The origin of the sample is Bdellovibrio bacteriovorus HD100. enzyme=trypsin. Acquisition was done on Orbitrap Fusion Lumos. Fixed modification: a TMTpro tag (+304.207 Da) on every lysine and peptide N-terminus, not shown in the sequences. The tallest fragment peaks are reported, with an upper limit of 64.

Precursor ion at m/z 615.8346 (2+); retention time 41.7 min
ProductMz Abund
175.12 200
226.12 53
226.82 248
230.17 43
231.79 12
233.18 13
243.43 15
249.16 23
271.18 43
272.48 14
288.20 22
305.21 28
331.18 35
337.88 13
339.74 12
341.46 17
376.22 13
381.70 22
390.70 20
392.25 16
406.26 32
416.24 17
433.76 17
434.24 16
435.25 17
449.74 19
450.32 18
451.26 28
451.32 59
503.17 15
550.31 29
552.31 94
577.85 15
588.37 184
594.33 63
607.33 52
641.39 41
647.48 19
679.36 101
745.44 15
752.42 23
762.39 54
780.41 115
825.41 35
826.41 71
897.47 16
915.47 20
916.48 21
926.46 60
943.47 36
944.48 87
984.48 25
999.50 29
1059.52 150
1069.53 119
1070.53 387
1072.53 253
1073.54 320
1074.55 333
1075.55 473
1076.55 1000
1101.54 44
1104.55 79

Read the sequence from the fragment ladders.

Since the precursor at m/z 615.8346 has charge 2+, its neutral mass is 1229.655 Da.

y ladder from the C-terminus, baseline water + proton = 19.018:
y1 175.12: +156.10 = R
y2 288.20: +113.08 = L/I
y3 451.26: +163.06 = Y
y4 552.31: +101.05 = T
y? 825.41: +273.10 = possibly S + W (order not shown)
How far from the last y ion to MH+? 405.25 = T with the terminal +304.21

The b-ion series, read from the N-terminus, with a start of 1.007 (one proton):
b1 406.26: +405.25 = T with the terminal +304.21
b3 550.31: +144.05 = possibly G + S (order not shown)
b4 679.36: +129.05 = E
b5 780.41: +101.05 = T
b6 943.47: +163.06 = Y
Step from the final b ion to the whole peptide (MH+ - H2O): 269.18 = possibly L/I + R (order not shown)

Putting the steps together: T[gap 144.05]ETYLR. This is not a full sequence. Each L may be isoleucine.

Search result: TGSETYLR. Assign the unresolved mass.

- GS: calculated 144.053, observed 144.05
Total: 1229.658 Da calculated, 1229.655 Da from the precursor.

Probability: 0.99
What each peak is: 175.12: y1, 271.18: y2-NH3, 288.20: y2, 305.21: tag ion, 406.26: b1, 434.24: y3-NH3, 451.26: y3, 550.31: b3, 552.31: y4, 679.36: b4, 762.39: b5-H2O, 780.41: b5, 825.41: y7, 915.47: a6, 916.48: a6 isotope, 943.47: b6